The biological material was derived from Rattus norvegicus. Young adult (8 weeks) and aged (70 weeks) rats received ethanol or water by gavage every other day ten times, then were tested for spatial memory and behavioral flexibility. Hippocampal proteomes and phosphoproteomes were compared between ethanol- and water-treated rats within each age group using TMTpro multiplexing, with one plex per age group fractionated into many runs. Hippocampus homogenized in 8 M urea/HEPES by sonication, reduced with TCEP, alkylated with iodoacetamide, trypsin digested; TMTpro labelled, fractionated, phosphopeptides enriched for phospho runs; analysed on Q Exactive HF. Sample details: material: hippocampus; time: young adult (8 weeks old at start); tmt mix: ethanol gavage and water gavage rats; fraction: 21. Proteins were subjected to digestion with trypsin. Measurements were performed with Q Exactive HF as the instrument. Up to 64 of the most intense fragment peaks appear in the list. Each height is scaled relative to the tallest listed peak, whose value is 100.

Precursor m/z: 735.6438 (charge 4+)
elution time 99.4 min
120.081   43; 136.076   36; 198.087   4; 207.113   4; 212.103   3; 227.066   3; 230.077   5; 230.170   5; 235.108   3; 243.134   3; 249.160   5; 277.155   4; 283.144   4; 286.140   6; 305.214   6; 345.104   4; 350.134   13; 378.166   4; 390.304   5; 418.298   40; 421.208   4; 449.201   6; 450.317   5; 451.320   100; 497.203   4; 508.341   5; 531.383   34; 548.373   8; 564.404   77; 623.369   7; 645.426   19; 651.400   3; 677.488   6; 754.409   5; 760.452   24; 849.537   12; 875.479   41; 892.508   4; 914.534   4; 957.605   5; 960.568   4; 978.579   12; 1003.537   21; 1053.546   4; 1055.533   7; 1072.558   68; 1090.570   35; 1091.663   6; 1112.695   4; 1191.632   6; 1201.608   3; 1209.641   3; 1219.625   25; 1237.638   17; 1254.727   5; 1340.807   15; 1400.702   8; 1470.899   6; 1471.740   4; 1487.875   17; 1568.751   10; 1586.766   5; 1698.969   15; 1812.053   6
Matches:
1) (tmtpro)-IINDDQSFYADVYLEDGLIK(tmtpro) (99%)
Modifications: a TMTpro tag on the N-terminus and a TMTpro tag on K20
Calculated mass: 2938.5461 Da
Error: -0.0 ppm
Intensity explained: 83%
Cleavages seen: 18 of 19
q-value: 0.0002
Protein: Dihydropyrimidinase-related protein 1 (Crmp1, Q62950)
Residues: 24-43
Protein's organism: Rattus norvegicus
Observed mass: 2938.546 Da
Peak annotations:
451.320 → y1+
564.404 → y2+
1072.558 → b7-H2O+
120.081 → immonium F
875.479 → b5+
418.298 → b1+
136.076 → immonium Y
1090.570 → b7+
531.383 → b2+
1219.625 → b8-H2O+
760.452 → b4+
1003.537 → b6+
645.426 → b3+
1237.638 → b8+
350.134 → internal YAD
849.537 → y5+
978.579 → y6+
1568.751 → b11-H2O+
1400.702 → b9+
677.488 → y3+
305.214 → intact tag
286.140 → internal ADV
1091.663 → y7+
449.201 → internal YADV
249.160 → internal YL-CO
390.304 → a1+
1254.727 → y8+
1586.766 → b11+
230.077 → internal ND
277.155 → internal YL
207.113 → internal SF-CO
1471.740 → b10+
497.203 → internal FYAD
345.104 → internal NDD
378.166 → internal DVY
960.568 → y6-H2O+
235.108 → internal SF
243.134 → internal LE
1209.641 → a8+